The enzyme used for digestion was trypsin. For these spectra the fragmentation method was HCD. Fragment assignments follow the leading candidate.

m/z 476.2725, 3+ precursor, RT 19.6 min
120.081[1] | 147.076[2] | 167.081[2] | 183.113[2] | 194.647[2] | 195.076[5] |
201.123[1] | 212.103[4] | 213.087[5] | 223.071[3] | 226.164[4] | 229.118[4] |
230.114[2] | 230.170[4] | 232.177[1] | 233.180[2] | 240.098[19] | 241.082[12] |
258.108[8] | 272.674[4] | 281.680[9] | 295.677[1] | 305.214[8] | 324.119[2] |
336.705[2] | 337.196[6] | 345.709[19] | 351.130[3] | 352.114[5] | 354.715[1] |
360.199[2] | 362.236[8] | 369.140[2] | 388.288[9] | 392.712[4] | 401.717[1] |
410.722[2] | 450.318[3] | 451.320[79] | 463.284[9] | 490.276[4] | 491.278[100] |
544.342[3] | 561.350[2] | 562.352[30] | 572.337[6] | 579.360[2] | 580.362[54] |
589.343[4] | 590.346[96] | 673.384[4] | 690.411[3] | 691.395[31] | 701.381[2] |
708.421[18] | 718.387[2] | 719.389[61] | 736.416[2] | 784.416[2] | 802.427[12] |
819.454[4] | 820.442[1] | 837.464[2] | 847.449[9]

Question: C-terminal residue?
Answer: The residue is lysine (K).

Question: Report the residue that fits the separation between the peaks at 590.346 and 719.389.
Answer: gap=129.043; residue=glutamate (E); residue mass=129.043

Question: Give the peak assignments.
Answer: 451.32 -> y1 | 226.16 -> y1²⁺ | 580.36 -> y2 | 708.42 -> y3 | 354.72 -> y3²⁺ | 837.46 -> y4 | 362.24 -> b1 | 491.28 -> b2 | 590.35 -> b3 | 719.39 -> b4 | 847.45 -> b5 | 281.68 -> y2-H2O²⁺ | 690.41 -> y3-H2O | 691.40 -> y3-NH3 | 345.71 -> y3-H2O²⁺ | 819.45 -> y4-H2O | 820.44 -> y4-NH3 | 410.72 -> y4-NH3²⁺ | 572.34 -> b3-H2O | 701.38 -> b4-H2O | 463.28 -> a2 | 562.35 -> a3 | 201.12 -> int. EV-CO | 229.12 -> int. EV | 230.11 -> int. EQ-CO | 240.10 -> int. EQ-H2O | 258.11 -> int. EQ | 305.21 -> intact tag

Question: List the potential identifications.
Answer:
1. [TMTpro]-GEVEQEK[TMTpro] (prob. 99%)

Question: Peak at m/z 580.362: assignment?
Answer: The peak at m/z 580.362 is assigned to y2, which represents the last 2 residues (EK), charge 1+.

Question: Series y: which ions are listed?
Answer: y1, y2, y3 and y4.

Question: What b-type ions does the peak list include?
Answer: b1, b2, b3, b4 and b5.